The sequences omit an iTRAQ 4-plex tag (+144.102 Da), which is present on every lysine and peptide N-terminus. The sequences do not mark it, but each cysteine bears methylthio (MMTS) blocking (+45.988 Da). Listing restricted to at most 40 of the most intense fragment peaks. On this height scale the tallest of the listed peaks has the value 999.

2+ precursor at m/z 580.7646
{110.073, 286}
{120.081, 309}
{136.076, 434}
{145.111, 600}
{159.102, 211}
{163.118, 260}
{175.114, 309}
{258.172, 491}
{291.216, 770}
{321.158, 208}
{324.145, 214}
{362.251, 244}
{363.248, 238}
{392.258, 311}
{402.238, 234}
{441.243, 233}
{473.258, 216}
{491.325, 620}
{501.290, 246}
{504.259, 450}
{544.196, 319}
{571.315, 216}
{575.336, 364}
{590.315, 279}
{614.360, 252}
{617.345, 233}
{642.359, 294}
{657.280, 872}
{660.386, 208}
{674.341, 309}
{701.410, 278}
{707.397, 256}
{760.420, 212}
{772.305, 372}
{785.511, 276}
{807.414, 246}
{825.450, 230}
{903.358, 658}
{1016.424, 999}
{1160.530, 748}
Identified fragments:
136.076	imm. Y
321.158	y2-NH3
504.259	b3
544.196	y4
617.345	b4
657.280	y5
772.305	y6
903.358	y7
1160.530	precursor
Best hit: LMDLGCYR
Certainty: confident
Intensity explained: 30%
Cleavages seen: 4 of 7
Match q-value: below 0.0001
Organism: Acidithiobacillus ferrooxidans
Neutral mass: 1159.515 Da

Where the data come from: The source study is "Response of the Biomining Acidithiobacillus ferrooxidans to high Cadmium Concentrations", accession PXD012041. organism=Acidithiobacillus ferrooxidans ATCC 53993. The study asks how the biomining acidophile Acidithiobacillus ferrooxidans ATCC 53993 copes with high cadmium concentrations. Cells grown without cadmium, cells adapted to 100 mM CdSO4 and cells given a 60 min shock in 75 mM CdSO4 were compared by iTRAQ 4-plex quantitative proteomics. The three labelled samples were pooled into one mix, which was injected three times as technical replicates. Sample details: strain: ATCC 53993; material: cells; itraq mix: control (114), adapted to 100 mM CdSO4 (115), 60 min shock in 75 mM CdSO4 (116). Proteolytic enzyme: trypsin. Spectra were acquired on TripleTOF 5600.